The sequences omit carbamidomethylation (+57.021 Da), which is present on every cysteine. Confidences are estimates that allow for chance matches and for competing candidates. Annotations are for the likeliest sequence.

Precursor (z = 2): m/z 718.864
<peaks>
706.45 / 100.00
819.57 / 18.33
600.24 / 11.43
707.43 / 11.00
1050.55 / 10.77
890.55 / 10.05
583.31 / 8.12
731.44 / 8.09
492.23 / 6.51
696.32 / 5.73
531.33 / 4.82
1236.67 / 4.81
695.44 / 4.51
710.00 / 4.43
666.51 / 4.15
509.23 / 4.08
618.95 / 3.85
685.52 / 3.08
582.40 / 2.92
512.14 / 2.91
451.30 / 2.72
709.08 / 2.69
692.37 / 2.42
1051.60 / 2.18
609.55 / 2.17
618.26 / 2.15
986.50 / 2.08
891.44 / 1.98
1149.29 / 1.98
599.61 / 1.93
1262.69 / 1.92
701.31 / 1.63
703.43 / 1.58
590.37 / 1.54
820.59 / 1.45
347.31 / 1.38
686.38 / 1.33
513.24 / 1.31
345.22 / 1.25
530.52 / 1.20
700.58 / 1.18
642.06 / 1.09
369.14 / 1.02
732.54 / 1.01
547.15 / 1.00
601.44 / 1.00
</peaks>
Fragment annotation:
m/z 451.30: y3
m/z 609.55: y5
m/z 706.45: y6
m/z 819.57: y7
m/z 890.55: y8
m/z 1050.55: y9
m/z 1236.67: y11
m/z 618.95: y11^2
m/z 618.26: b6
m/z 731.44: b7
m/z 986.50: b10
m/z 1262.69: b12
m/z 666.51: y12-18^2
m/z 600.24: b6-18
m/z 710.00: p-18^2
m/z 707.43: y6+i
m/z 732.54: b7+i
m/z 820.59: y7+i
m/z 891.44: y8+i
m/z 1051.60: y9+i
Shortlist:
* SIGECALPSAYIR: 99%
Calculated monoisotopic mass: 1435.7129 Da
Intensity explained: 75%
Bonds covered: 8 of 12
Residues whose order the peaks leave open: S1-I2, G3-E4, S9-A10, Y11-I12

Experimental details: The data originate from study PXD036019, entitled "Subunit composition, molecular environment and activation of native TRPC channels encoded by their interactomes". The study's record names Mus musculus and Rattus norvegicus. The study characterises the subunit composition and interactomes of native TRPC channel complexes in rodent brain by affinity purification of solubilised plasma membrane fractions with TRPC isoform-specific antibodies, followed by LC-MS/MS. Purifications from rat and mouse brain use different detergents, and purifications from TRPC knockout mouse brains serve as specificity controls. Recorded for this sample: material: brain plasma membrane-enriched fraction; genotype: wild type; extract: solubilised in ComplexioLyte CL-47. Digested with trypsin. Low-resolution MS/MS; allow 0.5 m/z on fragment masses.